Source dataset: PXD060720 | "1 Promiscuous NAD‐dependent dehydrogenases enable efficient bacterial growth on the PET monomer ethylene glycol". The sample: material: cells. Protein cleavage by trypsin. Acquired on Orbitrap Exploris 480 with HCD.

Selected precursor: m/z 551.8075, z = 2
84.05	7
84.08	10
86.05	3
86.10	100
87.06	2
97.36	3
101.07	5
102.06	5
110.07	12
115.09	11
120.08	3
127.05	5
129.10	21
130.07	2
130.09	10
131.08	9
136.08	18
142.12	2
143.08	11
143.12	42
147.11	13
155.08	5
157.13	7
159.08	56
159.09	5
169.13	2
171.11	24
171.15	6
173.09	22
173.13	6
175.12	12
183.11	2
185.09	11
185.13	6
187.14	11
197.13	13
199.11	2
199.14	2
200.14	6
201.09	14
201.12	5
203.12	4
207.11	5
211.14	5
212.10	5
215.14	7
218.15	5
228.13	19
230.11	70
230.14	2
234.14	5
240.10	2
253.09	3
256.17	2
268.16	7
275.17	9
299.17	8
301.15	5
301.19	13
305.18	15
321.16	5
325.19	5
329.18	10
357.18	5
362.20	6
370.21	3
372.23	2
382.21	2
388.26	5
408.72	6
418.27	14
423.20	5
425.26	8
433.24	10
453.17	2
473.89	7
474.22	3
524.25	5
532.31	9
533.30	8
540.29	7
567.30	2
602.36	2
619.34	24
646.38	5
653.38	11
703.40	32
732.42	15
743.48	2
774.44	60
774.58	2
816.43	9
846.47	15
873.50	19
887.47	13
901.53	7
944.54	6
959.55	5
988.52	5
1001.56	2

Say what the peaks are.
ion	m/z
y1	147.11
y3	305.18
y4	418.27
y5	533.30
y6	646.38
y7	703.40
y8	774.44
y9	873.50
y10	944.54
y11	1001.56
b2	159.08
b3	230.11
b4	329.18
y1-H2O	129.10
y1-NH3	130.09
b3-H2O	212.10
b5-H2O	382.21
a2	131.08
a4	301.19
internal AV-CO	143.12
internal AV	171.11
internal GAV	228.13
internal GAVA	299.17
internal AGLD	357.18
immonium K-NH3	84.08
immonium L/I	86.10

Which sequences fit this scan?
TGAVAGLDLGTK, very high, 99%
Probable second peptide in the scan: AALNLSVAGASK (2+), giving b2 143.08, y2 234.14, b3 256.17, y4 362.20, b4 370.21, y5 433.24, y6 532.31, y7 619.34, y8 732.42, y9 846.47, y10 959.55